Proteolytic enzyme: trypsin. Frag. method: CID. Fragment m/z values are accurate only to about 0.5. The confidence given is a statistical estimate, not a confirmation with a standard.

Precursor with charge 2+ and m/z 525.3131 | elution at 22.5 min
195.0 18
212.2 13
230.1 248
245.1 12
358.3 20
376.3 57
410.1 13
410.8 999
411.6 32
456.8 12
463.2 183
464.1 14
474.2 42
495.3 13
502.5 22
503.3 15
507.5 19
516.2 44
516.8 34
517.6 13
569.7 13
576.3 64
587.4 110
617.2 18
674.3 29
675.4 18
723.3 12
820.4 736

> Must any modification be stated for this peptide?
Yes, this peptide carries a TMT 6/10/11-plex tag on K7.

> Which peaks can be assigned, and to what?
230.1 [b2]; 376.3 [y1]; 410.8 [y5++]; 463.2 [y2]; 464.1 [y2 iso1]; 474.2 [b4]; 516.2 [prec-H2O++]; 576.3 [y3]; 587.4 [b5]; 674.3 [b6]; 820.4 [y5]

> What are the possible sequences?
TQPFISK(tmt) (confidence 0.99)

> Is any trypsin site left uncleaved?
No.